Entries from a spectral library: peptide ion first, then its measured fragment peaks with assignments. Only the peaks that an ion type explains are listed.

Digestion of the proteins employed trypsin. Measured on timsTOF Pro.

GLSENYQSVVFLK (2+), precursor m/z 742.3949
315.17 20 internal QSV
407.26 42 y_3
433.24 32 internal SVVF
484.20 47 b_5-NH3
501.23 14 b_5
506.33 59 y_4
648.83 23 y_11-NH3++
664.30 16 b_6
692.43 42 y_6
774.33 17 b_7-H2O
803.47 21 y_7-NH3
820.49 84 y_7
983.55 100 y_8
1080.57 32 y_9-NH3
1097.60 36 y_9
1226.64 14 y_10
Match confidence: 0.99

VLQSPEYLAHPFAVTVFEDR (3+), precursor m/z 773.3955
313.22 2 a_3
329.18 3 internal LQS
341.21 2 b_3
390.17 4 internal PEY
428.25 2 b_4
566.26 2 y_4
590.81 6 y_10++
659.33 2 y_11++
665.32 6 y_5
694.85 2 y_12++
711.34 6 internal PEYLAH
766.37 8 y_6
799.38 6 b_7-H2O
865.44 3 y_7
937.45 2 y_16-NH3++
980.49 6 y_17-H2O++
1180.60 19 y_10
1317.65 4 y_11
1501.77 7 y_13
1664.83 10 y_14
1793.89 7 y_15
1890.93 100 y_16
1959.95 5 y_17-H2O
1977.97 86 y_17
2106.02 40 y_18
2219.11 8 y_19
Match confidence: 0.99